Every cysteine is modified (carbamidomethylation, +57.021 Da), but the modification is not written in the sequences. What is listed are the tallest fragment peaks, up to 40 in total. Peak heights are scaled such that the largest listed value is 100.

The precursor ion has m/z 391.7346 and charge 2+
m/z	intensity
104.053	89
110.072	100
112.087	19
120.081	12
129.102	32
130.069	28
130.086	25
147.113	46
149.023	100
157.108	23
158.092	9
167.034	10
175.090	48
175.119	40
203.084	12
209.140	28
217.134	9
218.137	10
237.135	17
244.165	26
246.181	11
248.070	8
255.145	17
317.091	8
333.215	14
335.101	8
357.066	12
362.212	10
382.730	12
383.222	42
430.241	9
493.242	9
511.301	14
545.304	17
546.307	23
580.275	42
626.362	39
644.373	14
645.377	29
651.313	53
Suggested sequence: RPVSAPR (confidence 0.99)
Mods: none; Monoisotopic mass: 781.4559 Da; Precursor error: -1.6 ppm; Intensity explained: 23%; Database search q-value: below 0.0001; Precursor neutral mass: 781.455 Da
Assignments:
m/z 175.119: y1
m/z 430.241: y4
m/z 626.362: y6
m/z 511.301: b5
m/z 157.108: y1-H2O
m/z 158.092: y1-NH3
m/z 255.145: y2-NH3
m/z 237.135: b2-NH3
m/z 382.730: prec-H2O++
m/z 383.222: prec-NH3++
m/z 112.087: R-NH3 immonium
Probably co-isolated: MASCSVK (2+, m/z 391.68): y1 147.113, b2 203.084, y2 246.181, y3 333.215, y4 493.242, y5 580.275, y6 651.313

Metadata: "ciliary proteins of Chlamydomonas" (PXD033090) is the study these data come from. Sample origin: Chlamydomonas reinhardtii. Recorded for this sample: strain: 21gr (CC-1690, mt+); genotype: wild type; material: cilia. Enzyme: trypsin. Fragmentation was carried out by HCD, with Q Exactive HF as the instrument.